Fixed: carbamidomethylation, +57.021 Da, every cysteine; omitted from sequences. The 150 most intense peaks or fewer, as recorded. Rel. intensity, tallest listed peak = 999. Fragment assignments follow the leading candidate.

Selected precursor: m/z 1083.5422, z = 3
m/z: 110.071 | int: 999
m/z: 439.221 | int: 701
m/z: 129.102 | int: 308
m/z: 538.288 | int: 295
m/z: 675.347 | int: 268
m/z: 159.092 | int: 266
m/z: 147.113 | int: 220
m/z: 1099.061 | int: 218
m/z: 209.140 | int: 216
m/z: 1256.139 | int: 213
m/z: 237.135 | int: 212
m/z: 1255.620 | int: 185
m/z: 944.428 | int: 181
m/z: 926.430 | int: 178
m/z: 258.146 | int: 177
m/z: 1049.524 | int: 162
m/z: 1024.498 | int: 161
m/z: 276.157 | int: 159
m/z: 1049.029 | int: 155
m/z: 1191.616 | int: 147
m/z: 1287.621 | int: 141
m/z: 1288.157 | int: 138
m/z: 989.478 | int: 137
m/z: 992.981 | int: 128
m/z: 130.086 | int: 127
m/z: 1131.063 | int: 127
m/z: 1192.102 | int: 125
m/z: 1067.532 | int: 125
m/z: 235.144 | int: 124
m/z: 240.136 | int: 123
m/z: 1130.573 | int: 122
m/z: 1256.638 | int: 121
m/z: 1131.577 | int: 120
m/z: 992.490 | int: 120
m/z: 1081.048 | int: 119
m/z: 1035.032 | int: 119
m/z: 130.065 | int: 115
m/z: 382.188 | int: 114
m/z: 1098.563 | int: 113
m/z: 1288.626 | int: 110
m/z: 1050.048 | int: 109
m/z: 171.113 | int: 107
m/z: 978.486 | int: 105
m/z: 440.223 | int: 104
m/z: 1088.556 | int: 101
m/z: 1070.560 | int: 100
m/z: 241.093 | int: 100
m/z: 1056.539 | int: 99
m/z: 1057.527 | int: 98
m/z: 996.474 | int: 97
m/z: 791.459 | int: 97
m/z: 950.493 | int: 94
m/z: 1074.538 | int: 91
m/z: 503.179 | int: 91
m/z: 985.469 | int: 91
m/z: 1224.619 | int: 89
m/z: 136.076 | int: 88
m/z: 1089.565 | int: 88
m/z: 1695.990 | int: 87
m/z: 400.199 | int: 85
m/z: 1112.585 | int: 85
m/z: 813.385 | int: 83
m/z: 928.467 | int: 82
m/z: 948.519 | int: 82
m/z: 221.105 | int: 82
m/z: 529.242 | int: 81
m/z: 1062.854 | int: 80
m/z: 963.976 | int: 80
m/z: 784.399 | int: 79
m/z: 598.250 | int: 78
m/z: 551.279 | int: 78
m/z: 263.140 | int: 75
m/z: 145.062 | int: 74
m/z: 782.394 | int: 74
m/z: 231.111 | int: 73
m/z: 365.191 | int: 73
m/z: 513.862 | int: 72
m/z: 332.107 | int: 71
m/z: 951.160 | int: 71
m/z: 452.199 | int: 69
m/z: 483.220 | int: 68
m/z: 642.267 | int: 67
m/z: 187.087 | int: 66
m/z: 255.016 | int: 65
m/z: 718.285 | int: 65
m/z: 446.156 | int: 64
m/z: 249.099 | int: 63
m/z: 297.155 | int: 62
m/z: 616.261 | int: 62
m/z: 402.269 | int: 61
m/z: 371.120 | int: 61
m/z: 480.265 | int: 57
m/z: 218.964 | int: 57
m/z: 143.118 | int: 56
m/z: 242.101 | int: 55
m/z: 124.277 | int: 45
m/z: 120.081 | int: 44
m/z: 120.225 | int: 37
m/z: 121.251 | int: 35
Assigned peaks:
- 110.07: imm(H)
- 120.08: imm(F)
- 129.10: y1-H2O
- 130.09: y1-NH3
- 136.08: imm(Y)
- 143.12: a2
- 145.06: int GS
- 147.11: y1
- 159.09: imm(W)
- 171.11: b2
- 209.14: int HV-CO
- 235.14: int VY-CO
- 237.14: int HV
- 258.15: y2-H2O
- 263.14: int VY
- 276.16: y2
- 332.11: int SED
- 365.19: int QHV
- 400.20: int HVY
- 439.22: y3
- 440.22: y3+i
- 483.22: b6-H2O
- 529.24: int HVYE
- 538.29: y4
- 598.25: b7-H2O
- 616.26: b7
- 675.35: y5
- 813.39: b15^2
- 926.43: b10-H2O
- 944.43: b10
- 950.49: y15-NH3^2
- 989.48: y7
- 1024.50: b19^2
- 1057.53: b11
- 1070.56: y8-H2O
- 1081.05: b20^2
- 1088.56: y8
- 1089.57: y8+i
- 1130.57: b21^2
- 1287.62: b23^2
Best match: LGGGSEDAKEIM(ox)QHRFFAGIVWQHVYEK [0.90]
Mods: oxidation on M12 | Cleavages seen: 13 of 27 | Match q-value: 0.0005 | Source protein: RAC-alpha serine/threonine-protein kinase (AKT1, P31749) | Taxon: Homo sapiens | Precursor neutral mass: 3247.605 Da | Order not shown by the fragments: L1-G2, G3-D7, A8-E10, M12-R15, F16-G19, W22-Q23

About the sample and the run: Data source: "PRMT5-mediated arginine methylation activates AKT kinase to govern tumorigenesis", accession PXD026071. The sample under study is from Homo sapiens. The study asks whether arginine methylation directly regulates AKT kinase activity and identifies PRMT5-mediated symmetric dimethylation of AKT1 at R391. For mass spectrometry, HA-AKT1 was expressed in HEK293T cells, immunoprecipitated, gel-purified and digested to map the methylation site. Experimental condition: strain: HEK293T; material: cells; genotype: HA-AKT1 overexpression; time: 48 h post transfection; extract: HA immunoprecipitation, AKT1 gel band. Proteolysis: trypsin. Mass spectrometer Orbitrap Fusion Lumos, fragmentation HCD.